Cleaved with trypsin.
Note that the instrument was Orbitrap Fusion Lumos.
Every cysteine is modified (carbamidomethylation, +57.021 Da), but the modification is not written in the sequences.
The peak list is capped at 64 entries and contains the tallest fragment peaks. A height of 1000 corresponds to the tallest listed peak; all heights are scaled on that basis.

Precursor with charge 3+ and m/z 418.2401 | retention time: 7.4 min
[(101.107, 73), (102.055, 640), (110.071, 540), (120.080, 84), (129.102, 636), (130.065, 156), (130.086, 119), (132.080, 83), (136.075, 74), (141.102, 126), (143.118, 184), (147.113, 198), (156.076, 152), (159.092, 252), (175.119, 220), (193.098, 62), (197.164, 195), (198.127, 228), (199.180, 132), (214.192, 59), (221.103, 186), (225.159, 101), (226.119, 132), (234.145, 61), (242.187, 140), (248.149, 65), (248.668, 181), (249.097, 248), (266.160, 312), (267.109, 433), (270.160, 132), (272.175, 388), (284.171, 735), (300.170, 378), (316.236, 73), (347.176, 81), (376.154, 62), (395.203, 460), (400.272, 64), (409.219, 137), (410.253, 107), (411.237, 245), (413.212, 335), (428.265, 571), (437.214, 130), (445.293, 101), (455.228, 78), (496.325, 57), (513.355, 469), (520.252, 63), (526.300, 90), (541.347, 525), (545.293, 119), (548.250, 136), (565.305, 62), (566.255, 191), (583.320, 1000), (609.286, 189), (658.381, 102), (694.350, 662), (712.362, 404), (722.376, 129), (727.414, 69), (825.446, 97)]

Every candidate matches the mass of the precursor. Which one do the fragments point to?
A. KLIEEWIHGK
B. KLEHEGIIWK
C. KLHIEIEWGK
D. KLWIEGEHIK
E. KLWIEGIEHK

It's E: KLWIEGIEHK.

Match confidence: 0.99
Matched peaks: {"101.107": "a_1", "102.055": "Imm-E", "110.071": "Imm-H", "129.102": "y_1-H2O", "130.086": "y_1-NH3", "147.113": "y_1", "159.092": "Imm-W", "214.192": "a_2", "225.159": "b_2-NH3", "242.187": "b_2", "249.097": "internal-EH-H2O", "266.160": "y_2-H2O", "267.109": "internal-EH", "272.175": "internal-LW-CO", "284.171": "y_2", "300.170": "internal-LW", "395.203": "y_3-H2O", "400.272": "a_3", "410.253": "b_3-H2O", "411.237": "b_3-NH3", "413.212": "y_3", "428.265": "b_3", "437.214": "internal-GIEH", "513.355": "a_4", "526.300": "y_4", "541.347": "b_4", "545.293": "b_9-NH3++", "565.305": "y_5-H2O", "583.320": "y_5", "694.350": "y_6-H2O", "712.362": "y_6", "727.414": "b_6", "825.446": "y_7"}